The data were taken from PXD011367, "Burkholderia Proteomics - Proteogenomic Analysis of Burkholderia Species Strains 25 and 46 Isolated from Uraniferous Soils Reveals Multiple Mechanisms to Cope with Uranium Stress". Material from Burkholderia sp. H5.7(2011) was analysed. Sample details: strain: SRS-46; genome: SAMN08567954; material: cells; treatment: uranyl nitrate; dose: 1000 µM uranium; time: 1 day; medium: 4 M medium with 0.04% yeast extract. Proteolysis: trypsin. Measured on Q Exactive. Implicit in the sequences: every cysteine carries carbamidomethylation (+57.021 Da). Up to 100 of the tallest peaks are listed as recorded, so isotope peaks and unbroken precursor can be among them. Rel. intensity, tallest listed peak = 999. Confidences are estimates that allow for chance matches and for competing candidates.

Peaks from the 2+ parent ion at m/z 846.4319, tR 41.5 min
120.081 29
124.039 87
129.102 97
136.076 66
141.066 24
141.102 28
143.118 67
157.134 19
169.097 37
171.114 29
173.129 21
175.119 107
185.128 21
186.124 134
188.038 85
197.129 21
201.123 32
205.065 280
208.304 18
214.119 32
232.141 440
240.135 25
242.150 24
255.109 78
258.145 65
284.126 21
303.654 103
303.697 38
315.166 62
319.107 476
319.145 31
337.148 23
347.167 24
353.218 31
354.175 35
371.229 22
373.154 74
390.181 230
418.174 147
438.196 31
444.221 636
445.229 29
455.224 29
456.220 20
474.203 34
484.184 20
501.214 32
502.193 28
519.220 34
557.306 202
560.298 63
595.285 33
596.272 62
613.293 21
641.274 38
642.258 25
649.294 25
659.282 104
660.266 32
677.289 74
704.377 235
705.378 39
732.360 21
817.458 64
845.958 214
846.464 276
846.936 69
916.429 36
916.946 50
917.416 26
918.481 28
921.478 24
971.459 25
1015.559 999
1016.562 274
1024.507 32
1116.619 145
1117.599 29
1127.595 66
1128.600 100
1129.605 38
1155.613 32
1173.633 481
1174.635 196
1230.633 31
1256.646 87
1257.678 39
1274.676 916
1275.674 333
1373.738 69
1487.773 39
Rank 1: GM[Oxidation]NVTGTPTIFLPDGR
Assignment confidence: 99%
Lower-ranked matches: none found
Mods: oxidation on M2
Molecular formula: C73H118N20O24S
Error: +8.5 ppm
Share of listed intensity explained: 75%
Order taken from the database: G1-M2, P8-T9
Peak annotations:
| m/z | ion |
|---|---|
| 120.08 | imm. F |
| 141.07 | b2-CH4SO |
| 173.13 | internal VT-CO |
| 175.12 | y1 |
| 186.12 | internal NV-CO |
| 201.12 | internal VT |
| 205.07 | b2 |
| 214.12 | internal NV |
| 232.14 | y2 |
| 240.14 | internal VTG-H2O |
| 255.11 | b3-CH4SO |
| 258.15 | internal VTG |
| 315.17 | internal NVT |
| 319.11 | b3 |
| 347.17 | y3 |
| 354.18 | b4-CH4SO |
| 390.18 | a4 |
| 418.17 | b4 |
| 444.22 | y4 |
| 455.22 | b5-CH4SO |
| 501.21 | b5-H2O |
| 502.19 | b5-NH3 |
| 519.22 | b5 |
| 557.31 | y5 |
| 613.29 | b7-CH4SO |
| 649.29 | a7 |
| 659.28 | b7-H2O |
| 660.27 | b7-NH3 |
| 677.29 | b7 |
| 704.38 | y6 |
| 705.38 | y6 iso1 |
| 817.46 | y7 |
| 971.46 | b10-NH3 |
| 1015.56 | y9 |
| 1016.56 | y9 iso1 |
| 1116.62 | y10 |
| 1155.61 | y11-H2O |
| 1173.63 | y11 |
| 1174.64 | y11 iso1 |
| 1230.63 | b12-H2O |
| 1274.68 | y12 |
| 1275.67 | y12 iso1 |
| 1373.74 | y13 |
| 1487.77 | y14 |